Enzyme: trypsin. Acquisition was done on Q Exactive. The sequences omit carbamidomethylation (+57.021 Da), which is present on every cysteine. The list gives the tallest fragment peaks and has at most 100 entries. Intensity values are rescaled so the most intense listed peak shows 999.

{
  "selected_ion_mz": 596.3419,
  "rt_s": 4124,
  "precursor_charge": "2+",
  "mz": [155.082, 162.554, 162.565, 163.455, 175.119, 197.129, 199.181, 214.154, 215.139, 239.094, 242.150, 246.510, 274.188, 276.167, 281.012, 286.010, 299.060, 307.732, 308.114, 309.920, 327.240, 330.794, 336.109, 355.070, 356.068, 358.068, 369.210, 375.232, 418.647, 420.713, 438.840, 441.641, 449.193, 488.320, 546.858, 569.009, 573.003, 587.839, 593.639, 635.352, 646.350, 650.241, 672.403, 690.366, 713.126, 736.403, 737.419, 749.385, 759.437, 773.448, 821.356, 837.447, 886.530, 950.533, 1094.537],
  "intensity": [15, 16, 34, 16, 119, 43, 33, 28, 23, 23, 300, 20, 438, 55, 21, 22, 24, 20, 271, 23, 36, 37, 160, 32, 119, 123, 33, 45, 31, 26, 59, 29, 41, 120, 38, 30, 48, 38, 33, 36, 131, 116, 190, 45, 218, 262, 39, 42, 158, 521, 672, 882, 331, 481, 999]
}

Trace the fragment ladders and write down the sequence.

With a charge of 2+, the precursor at m/z 596.3419 amounts to 1190.669 Da as a neutral molecule.

Here is the y series, read from the C-terminus and starting from water plus a proton (19.018):
y1 175.119: +156.101 = R
y2 276.167: +101.048 = T
y3 375.232: +99.065 = V
y4 488.320: +113.088 = L/I
y5 635.352: +147.032 = M(+15.99)
y6 736.403: +101.051 = T
y7 837.447: +101.044 = T
y8 950.533: +113.086 = L/I
From the last y ion to the whole peptide (MH+): 241.14 = a gap that fits L/I + Q (order open)

What the steps support is {241.14}LTTM[+15.9949]LVTR; they leave the rest open. Read L as L or I.

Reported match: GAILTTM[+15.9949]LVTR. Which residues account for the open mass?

GAI accounts for the 241.14 gap (calc. 241.143).
Whole peptide: calculated 1190.669 Da, measured 1190.669.

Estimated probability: 0.99
Fragment annotation: 175.119 is y1; 214.154 is a3; 242.150 is b3; 276.167 is y2; 375.232 is y3; 488.320 is y4; 635.352 is y5; 672.403 is y6-CH4SO; 736.403 is y6; 773.448 is y7-CH4SO; 837.447 is y7; 886.530 is y8-CH4SO; 950.533 is y8